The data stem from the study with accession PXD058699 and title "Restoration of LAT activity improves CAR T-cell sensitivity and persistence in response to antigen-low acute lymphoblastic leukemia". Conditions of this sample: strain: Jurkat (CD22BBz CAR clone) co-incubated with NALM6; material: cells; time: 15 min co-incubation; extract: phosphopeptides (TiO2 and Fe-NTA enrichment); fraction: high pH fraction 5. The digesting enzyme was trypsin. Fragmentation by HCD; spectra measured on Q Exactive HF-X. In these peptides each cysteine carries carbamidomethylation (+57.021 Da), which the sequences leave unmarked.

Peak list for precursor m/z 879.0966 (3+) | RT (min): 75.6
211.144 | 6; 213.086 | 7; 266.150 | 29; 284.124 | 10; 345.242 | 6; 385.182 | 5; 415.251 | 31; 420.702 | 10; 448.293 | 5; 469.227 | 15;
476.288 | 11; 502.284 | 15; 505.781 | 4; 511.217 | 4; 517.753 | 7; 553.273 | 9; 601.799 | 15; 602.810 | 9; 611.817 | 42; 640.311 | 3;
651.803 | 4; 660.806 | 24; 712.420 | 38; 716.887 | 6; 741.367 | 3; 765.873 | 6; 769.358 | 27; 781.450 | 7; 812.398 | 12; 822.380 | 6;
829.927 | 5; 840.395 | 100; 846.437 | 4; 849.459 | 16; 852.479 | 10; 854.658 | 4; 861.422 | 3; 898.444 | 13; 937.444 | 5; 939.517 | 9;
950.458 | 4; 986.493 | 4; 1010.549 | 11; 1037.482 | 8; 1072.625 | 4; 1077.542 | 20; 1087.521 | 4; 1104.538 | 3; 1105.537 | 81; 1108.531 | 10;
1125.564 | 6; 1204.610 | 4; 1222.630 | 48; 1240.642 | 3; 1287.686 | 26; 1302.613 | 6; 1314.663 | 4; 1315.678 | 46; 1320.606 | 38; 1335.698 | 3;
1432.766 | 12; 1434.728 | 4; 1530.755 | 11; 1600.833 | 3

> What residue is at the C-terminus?
R, that is, arginine.

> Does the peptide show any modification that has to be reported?
Yes, it bears a heavy SILAC label on R1, phosphorylation on S18 and a heavy SILAC label on R24.

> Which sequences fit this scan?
{"R[+6.0201]DFTNEAPPAPLPDASAS[+79.9663]PLSPHR[+6.0201]": 0.99}

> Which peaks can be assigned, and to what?
PL internal at 211.144; PD internal at 213.086; APP internal at 266.150; PDA internal at 284.124; b(6)++ at 385.182; y(3) at 415.251; b(7)++ at 420.702; b(8)++ at 469.227; PPAPL internal at 476.288; y(4) at 502.284; y(10)-H3PO4++ at 505.781; b(9)++ at 517.753; b(10)++ at 553.273; b(11)++ at 601.799; y(12)-H3PO4++ at 611.817; b(5) at 640.311; y(12)-H2O++ at 651.803; y(12)++ at 660.806; y(6) at 712.420; y(14)-H3PO4++ at 716.887; a(6) at 741.367; y(14)++ at 765.873; b(6) at 769.358; a(7) at 812.398; b(7)-H2O at 822.380; b(7) at 840.395; prec-H3PO4+++ at 846.437; y(17)-H3PO4++ at 849.459; y(8)-H3PO4 at 852.479; y(17)++ at 898.444; b(8) at 937.444; y(9)-H3PO4 at 939.517; y(8) at 950.458; y(10)-H3PO4 at 1010.549; y(9) at 1037.482; a(10) at 1077.542; b(10)-H2O at 1087.521; b(10) at 1105.537; y(10) at 1108.531; y(12)-H3PO4 at 1222.630; a(12) at 1287.686; b(12) at 1315.678; y(12) at 1320.606; y(14)-H3PO4 at 1432.766; y(14) at 1530.755

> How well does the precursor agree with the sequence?
Error +1.9 ppm vs. calculated m/z 879.0950.

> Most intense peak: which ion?
At m/z 840.395: b(7), corresponding to the first 7 residues (RDFTNEA), charge 1+.

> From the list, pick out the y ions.
y3, y4, y6, y8, y9, y10, y12, y14 and y17.